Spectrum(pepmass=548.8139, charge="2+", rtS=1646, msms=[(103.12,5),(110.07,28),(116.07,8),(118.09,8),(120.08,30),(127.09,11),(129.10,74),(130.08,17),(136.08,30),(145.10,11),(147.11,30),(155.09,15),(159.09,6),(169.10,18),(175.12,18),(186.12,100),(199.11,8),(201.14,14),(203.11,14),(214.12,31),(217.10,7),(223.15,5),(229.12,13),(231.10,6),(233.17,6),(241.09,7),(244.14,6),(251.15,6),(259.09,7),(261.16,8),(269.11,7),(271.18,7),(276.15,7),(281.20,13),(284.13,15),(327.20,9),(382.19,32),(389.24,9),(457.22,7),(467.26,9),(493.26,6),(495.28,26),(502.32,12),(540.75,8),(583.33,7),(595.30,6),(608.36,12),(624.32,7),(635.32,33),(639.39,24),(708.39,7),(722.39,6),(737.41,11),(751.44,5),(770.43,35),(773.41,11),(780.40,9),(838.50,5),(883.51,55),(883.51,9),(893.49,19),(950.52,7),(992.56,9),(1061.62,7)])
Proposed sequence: NVLMHIIEK
Reliability: confident
Runners-up: none in contention
Mods: none
Chemical formula: C49H85N13O13S
Mass error: +2.0 ppm
Explained intensity: 42%
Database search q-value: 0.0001
Observed mass: 1095.613 Da
Stretches of unproven order: N1-V2
Peaks accounted for:
* 110.07 = imm(H)
* 147.11 = y1
* 186.12 = a2
* 214.12 = b2
* 276.15 = y2
* 327.20 = b3
* 382.19 = int. LMH
* 389.24 = y3
* 495.28 = int. LMHI
* 502.32 = y4
* 595.30 = b5
* 639.39 = y5
* 708.39 = b6
* 770.43 = y6
* 883.51 = y7
* 950.52 = b8

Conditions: Digested with trypsin.